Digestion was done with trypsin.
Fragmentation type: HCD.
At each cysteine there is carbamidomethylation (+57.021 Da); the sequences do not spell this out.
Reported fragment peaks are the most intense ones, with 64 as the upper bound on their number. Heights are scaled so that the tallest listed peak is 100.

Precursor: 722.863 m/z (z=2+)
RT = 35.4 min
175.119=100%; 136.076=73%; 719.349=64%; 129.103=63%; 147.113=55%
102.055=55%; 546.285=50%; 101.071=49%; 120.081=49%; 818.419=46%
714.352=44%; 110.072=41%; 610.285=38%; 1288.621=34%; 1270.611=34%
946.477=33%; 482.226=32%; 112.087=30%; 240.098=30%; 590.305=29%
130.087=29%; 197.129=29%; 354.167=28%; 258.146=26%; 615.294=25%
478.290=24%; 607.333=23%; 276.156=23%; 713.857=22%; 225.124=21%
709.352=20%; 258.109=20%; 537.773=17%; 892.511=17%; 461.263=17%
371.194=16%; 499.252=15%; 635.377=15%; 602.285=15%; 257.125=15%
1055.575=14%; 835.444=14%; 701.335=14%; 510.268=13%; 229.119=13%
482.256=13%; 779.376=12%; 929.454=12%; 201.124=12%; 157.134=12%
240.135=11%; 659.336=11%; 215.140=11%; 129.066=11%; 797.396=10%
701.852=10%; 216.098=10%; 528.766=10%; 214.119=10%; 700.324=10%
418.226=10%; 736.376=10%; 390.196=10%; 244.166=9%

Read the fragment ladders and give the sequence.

With a charge of 2+, the precursor at m/z 722.863 amounts to 1443.711 Da as a neutral molecule.

Reading from the C-terminal end, the y series starts at water plus a proton (19.018):
y1 175.119: +156.101 = R
y3 478.290: +303.171 = a gap consistent with F + R
y4 607.333: +129.043 = E
y5 736.376: +129.043 = E
y6 835.444: +99.068 = V
Subtract the last y ion from the whole peptide (MH+): 609.27 = an open gap

In the b series, reading runs from the N-terminus and begins at a proton (1.007):
b? 225.124: +224.117 = an open gap
b? 354.167: +129.043 = E
b? 482.226: +128.059 = Q
b? 610.285: +128.059 = Q
b? 709.352: +99.067 = V
b? 1270.611: +561.259 = an open gap
Subtract the last b ion from the whole peptide (MH+, less water): 156.10 = R

Together the steps give [224.117 Da]EQQVEE[303.171 Da]R, with each open stretch written as its mass.

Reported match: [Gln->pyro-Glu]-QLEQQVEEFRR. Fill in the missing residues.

The gap of 224.117 is [Gln->pyro-Glu]-QL, calculated 224.116.
The gap of 303.171 is FR, calculated 303.170.
Whole peptide: calculated 1443.711 Da, measured 1443.711.

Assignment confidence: secure, 99%
Assigned peaks:
175.12  y1
719.35  y5-17
102.06  Imm-E
546.29  y8^2
101.07  Imm-Q
120.08  Imm-F
818.42  y6-17
714.35  precursor-17^2
610.29  b5
1270.61  b10
946.48  y7-17
482.23  b4
112.09  Imm-R-17
240.10  EQ-18 internal
590.31  y4-17
197.13  a2
354.17  b3
478.29  y3
607.33  y4
713.86  precursor-18^2
225.12  b2
709.35  b6
258.11  EQ internal
537.77  y8-17^2
461.26  y3-17
371.19  LEQ internal
499.25  LEQQ internal
257.13  QQ internal
835.44  y6
229.12  VE internal
482.26  y7^2
201.12  VE-28 internal
418.23  y6^2
736.38  y5